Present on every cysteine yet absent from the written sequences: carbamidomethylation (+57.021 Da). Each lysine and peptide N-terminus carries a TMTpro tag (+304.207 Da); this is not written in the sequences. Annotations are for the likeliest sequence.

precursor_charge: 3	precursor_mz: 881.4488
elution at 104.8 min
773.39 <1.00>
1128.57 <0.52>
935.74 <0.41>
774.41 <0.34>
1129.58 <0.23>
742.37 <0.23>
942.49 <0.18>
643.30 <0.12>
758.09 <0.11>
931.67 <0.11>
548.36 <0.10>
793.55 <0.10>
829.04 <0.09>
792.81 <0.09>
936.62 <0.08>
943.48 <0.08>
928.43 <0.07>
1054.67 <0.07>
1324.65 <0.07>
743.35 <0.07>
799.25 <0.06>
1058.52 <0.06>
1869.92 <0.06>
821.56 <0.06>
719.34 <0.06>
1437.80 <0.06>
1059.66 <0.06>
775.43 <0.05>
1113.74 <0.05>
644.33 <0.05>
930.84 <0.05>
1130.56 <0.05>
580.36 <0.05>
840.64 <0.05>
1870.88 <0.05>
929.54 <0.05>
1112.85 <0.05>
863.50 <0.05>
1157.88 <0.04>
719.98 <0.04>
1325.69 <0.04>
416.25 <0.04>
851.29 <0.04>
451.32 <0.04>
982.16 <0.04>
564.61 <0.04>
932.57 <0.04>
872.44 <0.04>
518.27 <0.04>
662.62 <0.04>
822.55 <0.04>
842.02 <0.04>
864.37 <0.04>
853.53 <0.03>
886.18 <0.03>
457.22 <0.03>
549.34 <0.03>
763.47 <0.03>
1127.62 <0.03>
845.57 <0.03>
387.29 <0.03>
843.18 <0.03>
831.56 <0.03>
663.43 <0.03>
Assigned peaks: [(773.39, "y7"), (1128.57, "b6"), (935.74, "b13++"), (774.41, "y7 13C"), (1129.58, "b6 13C"), (942.49, "b5"), (758.09, "y14++"), (792.81, "b10++"), (943.48, "b5 13C"), (1324.65, "b8"), (1058.52, "y10"), (1869.92, "b13"), (821.56, "b11++"), (1437.80, "b9"), (1870.88, "b13 13C"), (1325.69, "b8 13C"), (416.25, "y4"), (872.44, "y8"), (842.02, "y15-H2O++"), (886.18, "b12++"), (387.29, "y7++")]
Interpretation: EFFDVWPVLM(ox)GEVPPYSGPR
Assignment confidence: highly likely
Other contenders: none
Molecular formula: C119[13C]7H181N25[15N]2O33S
Intensity explained: 59%
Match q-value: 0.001
From protein: Rod cGMP-specific 3',5'-cyclic phosphodiesterase subunit alpha (PDE6A, P16499)
Protein positions: 287-306
Neutral mass: 2641.325 Da
Order not fixed by the main ion series: E1-V5, P7-V8, P14-Y16, S17-R20

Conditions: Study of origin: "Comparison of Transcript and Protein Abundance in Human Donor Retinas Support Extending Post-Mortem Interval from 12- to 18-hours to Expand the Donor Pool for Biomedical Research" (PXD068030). The sample comes from Homo sapiens. Sample conditions: material: retina (macular punch inferior to fovea); mixed in multiplex: post-mortem interval 12 h and 18 h, 7 donors; fraction: high pH fraction 30% acetonitrile. Protease: trypsin. The fragmentation method was CID, and the measurements were made on Orbitrap Eclipse. The fragment scans are low resolution (about ±0.5 m/z).